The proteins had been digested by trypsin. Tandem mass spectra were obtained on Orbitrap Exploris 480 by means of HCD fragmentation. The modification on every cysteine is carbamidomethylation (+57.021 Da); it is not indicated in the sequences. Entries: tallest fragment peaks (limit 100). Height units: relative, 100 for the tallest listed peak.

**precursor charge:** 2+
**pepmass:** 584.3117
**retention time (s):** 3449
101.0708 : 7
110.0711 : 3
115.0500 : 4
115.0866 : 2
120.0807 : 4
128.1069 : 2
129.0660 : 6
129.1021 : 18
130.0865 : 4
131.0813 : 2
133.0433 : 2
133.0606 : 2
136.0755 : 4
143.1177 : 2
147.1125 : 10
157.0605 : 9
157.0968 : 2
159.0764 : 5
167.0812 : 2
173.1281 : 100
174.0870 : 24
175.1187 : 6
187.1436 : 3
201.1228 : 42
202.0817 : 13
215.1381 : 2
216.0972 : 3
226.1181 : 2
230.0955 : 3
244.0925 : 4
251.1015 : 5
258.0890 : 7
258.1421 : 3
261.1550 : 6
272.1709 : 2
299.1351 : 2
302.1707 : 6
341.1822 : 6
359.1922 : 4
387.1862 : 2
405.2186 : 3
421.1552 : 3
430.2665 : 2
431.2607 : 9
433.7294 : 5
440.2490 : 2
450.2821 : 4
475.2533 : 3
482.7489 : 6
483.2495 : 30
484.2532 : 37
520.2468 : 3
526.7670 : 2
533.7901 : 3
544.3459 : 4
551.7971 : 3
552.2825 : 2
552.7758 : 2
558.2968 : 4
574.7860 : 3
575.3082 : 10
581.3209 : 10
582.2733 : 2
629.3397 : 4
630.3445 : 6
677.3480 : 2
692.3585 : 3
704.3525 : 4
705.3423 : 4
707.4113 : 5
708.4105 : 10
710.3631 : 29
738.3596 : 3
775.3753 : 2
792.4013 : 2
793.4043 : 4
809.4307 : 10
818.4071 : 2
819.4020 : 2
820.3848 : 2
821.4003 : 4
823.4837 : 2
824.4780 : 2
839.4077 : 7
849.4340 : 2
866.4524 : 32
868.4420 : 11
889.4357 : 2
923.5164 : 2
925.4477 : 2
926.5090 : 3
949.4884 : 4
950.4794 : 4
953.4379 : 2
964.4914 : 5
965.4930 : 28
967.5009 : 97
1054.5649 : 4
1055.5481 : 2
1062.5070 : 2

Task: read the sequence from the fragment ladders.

Precursor neutral mass is 1166.609 Da (m/z 584.3117, charge state 2+).

From a start of water plus a proton (19.018), the y ions read from the C-terminal end:
y1 147.1125: +128.0947 = K
y3 450.2821: +303.1696 = a mass that would fit F + R
y4 581.3209: +131.0388 = M
y5 710.3631: +129.0422 = E
y6 809.4307: +99.0676 = V
y7 866.4524: +57.0217 = G
y8 967.5009: +101.0485 = T
MH+ minus the last y ion: 200.12 = a mass that would fit L/I + S, or T + V

From the N-terminus, the b series, with one proton (1.007) as its origin:
b2 201.1228: +200.1155 = a mass that would fit L/I + S, or T + V
b3 302.1707: +101.0479 = T
b4 359.1922: +57.0215 = G

So far the sequence reads <200.1155>TGVEM<303.1696>K, with masses in place of the unread parts.

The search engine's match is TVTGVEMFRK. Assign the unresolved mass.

200.1155 Da is TV, whose residues add up to 200.116.
303.1696 Da is FR, whose residues add up to 303.170.
Peptide mass: 1166.612 Da (calculated).

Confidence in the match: secure
Annotated peaks: 173.13 (a2), 967.50 (y8), 201.12 (b2), 484.25 (y8 2+), 866.45 (y7), 710.36 (y5), 129.10 (y1-H2O), 147.11 (y1), 809.43 (y6), 581.32 (y4), 575.31 (precursor-H2O 2+), 341.18 (b4-H2O), 302.17 (b3), 433.73 (y7 2+), 159.08 (internal-TG), 949.49 (y8-H2O), 450.28 (y3), 130.09 (y1-NH3), 950.48 (y8-NH3), 120.08 (immonium F), 359.19 (b4), 258.14 (internal-VTG), 475.25 (y8-H2O 2+), 405.22 (y6 2+), 533.79 (y9 2+), 692.36 (y5-H2O), 792.40 (y6-NH3), 157.10 (internal-GV), 440.25 (b5-H2O), 849.43 (y7-NH3), 387.19 (internal-TGVE), 131.08 (internal-TG-CO)